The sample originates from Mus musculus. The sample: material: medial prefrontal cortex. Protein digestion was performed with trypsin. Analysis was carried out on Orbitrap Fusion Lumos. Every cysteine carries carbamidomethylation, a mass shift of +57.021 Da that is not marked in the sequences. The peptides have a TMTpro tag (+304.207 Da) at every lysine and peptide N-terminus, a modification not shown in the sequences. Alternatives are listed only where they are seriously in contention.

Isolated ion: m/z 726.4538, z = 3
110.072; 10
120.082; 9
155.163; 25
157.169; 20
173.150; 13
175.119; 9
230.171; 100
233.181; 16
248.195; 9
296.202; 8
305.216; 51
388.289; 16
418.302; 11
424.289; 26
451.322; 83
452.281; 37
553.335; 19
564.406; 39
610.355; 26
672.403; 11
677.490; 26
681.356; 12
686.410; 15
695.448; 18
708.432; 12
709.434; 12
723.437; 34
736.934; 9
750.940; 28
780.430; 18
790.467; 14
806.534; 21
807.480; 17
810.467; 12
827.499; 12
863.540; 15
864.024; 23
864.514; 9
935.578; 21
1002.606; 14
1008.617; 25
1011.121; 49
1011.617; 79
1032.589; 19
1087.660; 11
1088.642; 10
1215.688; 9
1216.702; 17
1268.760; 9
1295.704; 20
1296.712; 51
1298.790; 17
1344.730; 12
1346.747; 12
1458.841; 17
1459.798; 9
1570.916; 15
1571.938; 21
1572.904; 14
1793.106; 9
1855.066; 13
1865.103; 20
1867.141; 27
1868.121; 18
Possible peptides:
1. FTGLSKEELLK (confidence 99%)
PTMs: only the fixed ones
Monoisotopic mass: 2176.3289 Da
Error: +4.9 ppm
Residues the ladder does not order: none
Annotated peaks: {"451.322": "y1", "305.216": "cleaved tag", "564.406": "y2", "452.281": "b1", "723.437": "b4", "750.940": "b8++", "424.289": "a1", "610.355": "b3", "677.490": "y3", "864.024": "b10++", "806.534": "y4", "935.578": "y5", "553.335": "b2", "695.448": "a4", "807.480": "b9++", "863.540": "y10++", "686.410": "b7++", "810.467": "b5", "120.082": "imm. F"}